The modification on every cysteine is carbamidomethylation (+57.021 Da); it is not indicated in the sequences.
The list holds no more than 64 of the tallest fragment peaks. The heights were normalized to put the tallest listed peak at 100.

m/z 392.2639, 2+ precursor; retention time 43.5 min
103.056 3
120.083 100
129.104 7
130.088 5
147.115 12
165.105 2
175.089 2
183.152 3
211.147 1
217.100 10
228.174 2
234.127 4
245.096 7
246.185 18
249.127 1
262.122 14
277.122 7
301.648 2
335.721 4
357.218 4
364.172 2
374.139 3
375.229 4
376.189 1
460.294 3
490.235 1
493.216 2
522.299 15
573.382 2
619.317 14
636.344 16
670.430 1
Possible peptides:
  LPITLAR - strong, 90%
Modified residues: none
Elemental formula: C36H66N10O9
Theoretical neutral mass: 782.5014 Da
Mass error: +15.1 ppm
Explained intensity: 5%
Bonds covered: 3 of 6
Protein match: Glycerate 2-kinase (garK, A0A1D2L5K2)
Organism: Brochothrix thermosphacta
Neutral mass: 782.513 Da
Ions assigned: [(335.721, "y6(2+)"), (460.294, "y4"), (183.152, "a2"), (573.382, "y5"), (670.430, "y6"), (211.147, "b2")]

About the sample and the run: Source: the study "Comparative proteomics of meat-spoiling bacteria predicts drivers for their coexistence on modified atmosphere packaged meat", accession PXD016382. Conditions of this sample: material: bacterial cells; medium: meat simulation medium; time: exponential growth phase. Proteins were cut into peptides with trypsin. Acquisition details: instrument Q Exactive HF-X, fragmentation HCD.